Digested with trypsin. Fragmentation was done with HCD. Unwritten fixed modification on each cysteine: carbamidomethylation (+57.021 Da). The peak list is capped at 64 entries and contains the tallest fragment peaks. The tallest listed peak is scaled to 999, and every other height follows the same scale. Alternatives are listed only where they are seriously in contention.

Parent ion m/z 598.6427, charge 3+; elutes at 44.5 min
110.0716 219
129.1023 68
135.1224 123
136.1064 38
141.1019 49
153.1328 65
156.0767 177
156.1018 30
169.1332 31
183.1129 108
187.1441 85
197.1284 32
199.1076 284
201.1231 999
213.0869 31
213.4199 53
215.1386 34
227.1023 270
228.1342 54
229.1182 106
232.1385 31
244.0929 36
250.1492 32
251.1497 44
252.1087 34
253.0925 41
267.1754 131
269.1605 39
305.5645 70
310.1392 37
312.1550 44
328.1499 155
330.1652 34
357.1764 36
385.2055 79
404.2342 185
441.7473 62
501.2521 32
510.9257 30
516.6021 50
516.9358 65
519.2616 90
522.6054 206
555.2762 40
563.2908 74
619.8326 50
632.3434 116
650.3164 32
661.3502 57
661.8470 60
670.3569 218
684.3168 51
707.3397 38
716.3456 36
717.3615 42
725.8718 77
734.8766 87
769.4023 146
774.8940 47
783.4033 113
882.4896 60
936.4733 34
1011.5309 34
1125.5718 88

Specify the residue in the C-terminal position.
Lysine [K].

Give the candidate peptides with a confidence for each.
DLPETLNELHLDHNK(+6)
Probability correct: 99%

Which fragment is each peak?
110.07 is Imm-H; 135.12 is y1-H2O; 136.11 is y1-NH3; 153.13 is y1; 187.14 is internal-TL-CO; 197.13 is internal-TL-H2O; 199.11 is internal-PE-CO; 201.12 is a2; 215.14 is internal-TL; 227.10 is internal-PE; 228.13 is internal-LN; 229.12 is b2; 244.09 is internal-NE; 250.15 is y2-NH3; 251.15 is internal-LH; 252.11 is internal-HN; 253.09 is internal-DH; 267.18 is y2; 310.14 is internal-PET-H2O; 328.15 is internal-PET; 357.18 is internal-LNE; 385.21 is y6^2; 404.23 is y3; 441.75 is y7^2; 501.25 is y4-H2O; 519.26 is y4; 522.61 is y13^3; 555.28 is internal-PETLN; 563.29 is y9^2; 619.83 is y10^2; 632.34 is y5; 661.35 is y11-H2O^2; 661.85 is y11-NH3^2; 670.36 is y11^2; 684.32 is internal-PETLNE; 725.87 is y12-H2O^2; 734.88 is y12^2; 769.40 is y6; 774.89 is y13-NH3^2; 882.49 is y7; 1011.53 is y8; 1125.57 is y9